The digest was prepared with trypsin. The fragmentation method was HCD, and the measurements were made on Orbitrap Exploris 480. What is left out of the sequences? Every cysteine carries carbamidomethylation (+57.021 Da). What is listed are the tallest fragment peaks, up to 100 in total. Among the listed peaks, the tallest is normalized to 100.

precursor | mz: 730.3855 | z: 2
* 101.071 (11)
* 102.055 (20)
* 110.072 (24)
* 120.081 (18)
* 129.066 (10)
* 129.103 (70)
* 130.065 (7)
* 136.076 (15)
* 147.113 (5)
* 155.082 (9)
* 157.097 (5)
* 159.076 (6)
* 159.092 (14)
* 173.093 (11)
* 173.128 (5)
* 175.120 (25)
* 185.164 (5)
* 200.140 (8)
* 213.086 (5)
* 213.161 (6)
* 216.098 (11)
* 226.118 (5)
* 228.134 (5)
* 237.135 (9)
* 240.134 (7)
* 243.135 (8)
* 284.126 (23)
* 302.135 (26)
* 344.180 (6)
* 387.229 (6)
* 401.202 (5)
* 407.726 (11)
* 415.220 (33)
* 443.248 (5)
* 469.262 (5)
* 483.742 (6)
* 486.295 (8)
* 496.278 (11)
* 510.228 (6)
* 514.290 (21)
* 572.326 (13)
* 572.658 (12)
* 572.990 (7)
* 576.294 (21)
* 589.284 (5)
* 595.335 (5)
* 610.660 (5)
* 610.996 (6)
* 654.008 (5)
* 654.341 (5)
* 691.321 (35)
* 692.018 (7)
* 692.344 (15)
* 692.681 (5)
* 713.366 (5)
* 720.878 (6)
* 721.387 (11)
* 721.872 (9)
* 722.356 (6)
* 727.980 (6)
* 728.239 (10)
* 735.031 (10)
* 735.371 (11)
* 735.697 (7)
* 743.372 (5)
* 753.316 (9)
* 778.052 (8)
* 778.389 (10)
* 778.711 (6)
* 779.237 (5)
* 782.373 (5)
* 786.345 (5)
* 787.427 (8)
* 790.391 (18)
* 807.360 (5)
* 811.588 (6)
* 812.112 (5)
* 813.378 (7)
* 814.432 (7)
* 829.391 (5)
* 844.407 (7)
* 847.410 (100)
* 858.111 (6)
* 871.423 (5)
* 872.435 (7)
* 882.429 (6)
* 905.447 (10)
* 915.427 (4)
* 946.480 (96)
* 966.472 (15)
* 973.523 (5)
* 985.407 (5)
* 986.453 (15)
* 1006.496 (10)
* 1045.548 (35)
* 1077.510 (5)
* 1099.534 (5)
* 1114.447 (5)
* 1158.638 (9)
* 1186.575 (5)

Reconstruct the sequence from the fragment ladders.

Precursor record: m/z 730.3855 | charge 2+ | neutral mass 1458.756 Da.

The y series is read from the C-terminus and starts from water plus a proton (19.018):
y1 175.120: +156.102 = R
y? 576.294: +401.174 = a gap, not read here
y? 691.321: +115.027 = D
y? 790.391: +99.070 = V
y? 847.410: +57.019 = G
y? 946.480: +99.070 = V
y? 1045.548: +99.068 = V
y? 1158.638: +113.090 = L/I
From the last y ion to the whole peptide (MH+): 301.13 = possibly D + W

The b series goes from the N-terminus, and its starting value is a proton (1.007):
b2 173.093: +172.086 = possibly A + T
b3 302.135: +129.042 = E
b4 415.220: +113.085 = L/I
b5 514.290: +99.070 = V
b? 1186.575: +672.285 = a gap, not read here
From: last b ion; to: whole peptide (MH+ - H2O); difference: 255.18 = possibly R + V

Across the two ladders, b 1186.575 to the complement of y 576.294: 302.10 = a gap, not read here
Across the two ladders, b 1186.575 to the complement of y 175.120: 99.08 = V

That gives [gap 172.086]ELVVGVD[gap 302.10]VR; these steps do not settle the rest. Mass does not tell L from I, so L stands for either.

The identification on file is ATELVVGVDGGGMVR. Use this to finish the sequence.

The gap of 172.086 is AT, calculated 172.085.
The gap of 302.10 is GGGM, calculated 302.105.
Calculated mass 1458.750 Da; observed 1458.756 Da.

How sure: near certain, 99%
Identified fragments:
ion	m/z
y1	175.120
y6	576.294
y7	691.321
y8	790.391
y9	847.410
y10	946.480
y11	1045.548
y12	1158.638
b2	173.093
b3	302.135
b4	415.220
b5	514.290
b13	1186.575
b2-H2O	155.082
b3-H2O	284.126
b5-H2O	496.278
a5	486.295
prec-NH3++	721.872
int VG-CO	129.103
int VG	157.097
int LV-CO	185.164
int LV	213.161
int EL	243.135
int TEL	344.180
imm E	102.055